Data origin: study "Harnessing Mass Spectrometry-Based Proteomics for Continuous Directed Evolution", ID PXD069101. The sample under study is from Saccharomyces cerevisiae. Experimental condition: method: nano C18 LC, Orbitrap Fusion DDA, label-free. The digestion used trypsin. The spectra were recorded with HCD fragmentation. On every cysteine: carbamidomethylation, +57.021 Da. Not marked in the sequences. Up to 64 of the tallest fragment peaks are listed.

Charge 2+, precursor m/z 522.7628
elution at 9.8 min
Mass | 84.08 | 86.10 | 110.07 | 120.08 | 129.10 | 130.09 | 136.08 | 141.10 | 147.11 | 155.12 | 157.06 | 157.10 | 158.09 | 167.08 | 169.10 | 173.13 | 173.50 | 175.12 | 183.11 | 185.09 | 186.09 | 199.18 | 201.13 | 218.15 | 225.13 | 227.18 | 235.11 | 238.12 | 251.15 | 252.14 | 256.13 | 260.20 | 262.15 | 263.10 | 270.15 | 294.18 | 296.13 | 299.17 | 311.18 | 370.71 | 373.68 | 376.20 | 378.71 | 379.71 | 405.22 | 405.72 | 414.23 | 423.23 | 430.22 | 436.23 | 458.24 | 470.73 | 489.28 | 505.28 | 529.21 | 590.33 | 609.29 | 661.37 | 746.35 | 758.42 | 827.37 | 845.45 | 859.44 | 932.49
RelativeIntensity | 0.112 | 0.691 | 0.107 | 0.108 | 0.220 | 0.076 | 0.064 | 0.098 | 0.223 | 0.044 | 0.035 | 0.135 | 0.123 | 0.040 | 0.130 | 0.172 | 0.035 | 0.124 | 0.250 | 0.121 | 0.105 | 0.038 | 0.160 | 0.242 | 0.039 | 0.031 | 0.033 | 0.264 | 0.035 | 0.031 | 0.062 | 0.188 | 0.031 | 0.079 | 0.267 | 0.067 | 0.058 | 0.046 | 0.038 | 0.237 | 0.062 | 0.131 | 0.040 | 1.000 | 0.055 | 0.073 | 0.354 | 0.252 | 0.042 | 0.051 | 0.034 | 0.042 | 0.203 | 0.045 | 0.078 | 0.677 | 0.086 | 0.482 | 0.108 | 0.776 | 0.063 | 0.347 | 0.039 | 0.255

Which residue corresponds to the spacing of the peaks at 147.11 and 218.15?
The gap amounts to 71.04; the matching residue is alanine (A) at residue mass 71.04.

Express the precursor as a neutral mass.
1043.511 Da = 2 × (m/z − 1.00728).

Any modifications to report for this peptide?
No reportable modification.

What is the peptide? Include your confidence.
NALHFEDAK
Probability correct: 0.99

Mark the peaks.
86.10 is immonium L/I | 218.15 is y2 | 147.11 is y1 | 129.10 is y1-18 | 201.13 is y2-17 | 158.09 is a2 | 84.08 is immonium K-17 | 746.35 is y6 | 120.08 is immonium F | 110.07 is immonium H | 186.09 is b2 | 609.29 is y5 | 529.21 is int HFED | 130.09 is y1-17 | 827.37 is b7 | 373.68 is y6^2 | 436.23 is b4 | 299.17 is b3 | 430.22 is y7^2 | 859.44 is y7
Likely interfering peptide: LSSPATLNSR (2+), giving 175.12 is y1 | 262.15 is y2 | 376.20 is y3 | 489.28 is y4 | 590.33 is y5 | 661.37 is y6 | 758.42 is y7 | 845.45 is y8 | 932.49 is y9